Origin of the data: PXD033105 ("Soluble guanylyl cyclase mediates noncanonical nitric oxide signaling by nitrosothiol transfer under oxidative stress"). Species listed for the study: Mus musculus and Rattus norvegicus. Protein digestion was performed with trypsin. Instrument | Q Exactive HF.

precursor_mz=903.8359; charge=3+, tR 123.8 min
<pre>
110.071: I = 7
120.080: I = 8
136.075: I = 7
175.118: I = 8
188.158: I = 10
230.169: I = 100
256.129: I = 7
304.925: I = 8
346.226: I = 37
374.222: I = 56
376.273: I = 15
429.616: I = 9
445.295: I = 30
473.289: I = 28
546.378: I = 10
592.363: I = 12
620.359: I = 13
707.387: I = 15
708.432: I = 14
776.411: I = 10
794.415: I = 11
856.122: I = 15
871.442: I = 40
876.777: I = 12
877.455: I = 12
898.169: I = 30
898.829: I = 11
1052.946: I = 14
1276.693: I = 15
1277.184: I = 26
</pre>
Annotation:
m/z 376.273: y1
m/z 546.378: y3
m/z 708.432: y9(2+)
m/z 374.222: b2
m/z 473.289: b3
m/z 620.359: b4
m/z 707.387: b5
m/z 794.415: b6
m/z 776.411: b6-H2O
m/z 346.226: a2
m/z 445.295: a3
m/z 592.363: a4
m/z 898.169: p-NH3(3+)
m/z 256.129: PSA internal
m/z 120.080: imm. F
m/z 230.169: whole tag
Likeliest peptide: [TMT6plex]-GSVFSSPSASGTPNK[TMT6plex]ETAGLK[TMT6plex] (confidence 0.90)
Modified residues: a TMT 6/10/11-plex tag on the N-terminus, a TMT 6/10/11-plex tag on K15 and a TMT 6/10/11-plex tag on K21; Elemental formula: C110[13C]12H200N27[15N]3O38; Theoretical neutral mass: 2708.4953 Da; Error: -3.5 ppm; Matched intensity: 67%; Cleavages seen: 8 of 20; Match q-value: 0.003; Taxon: Rattus norvegicus; Neutral mass: 2708.486 Da; Stretches of unproven order: G1-S2, P7-T12, P13-A18, G19-L20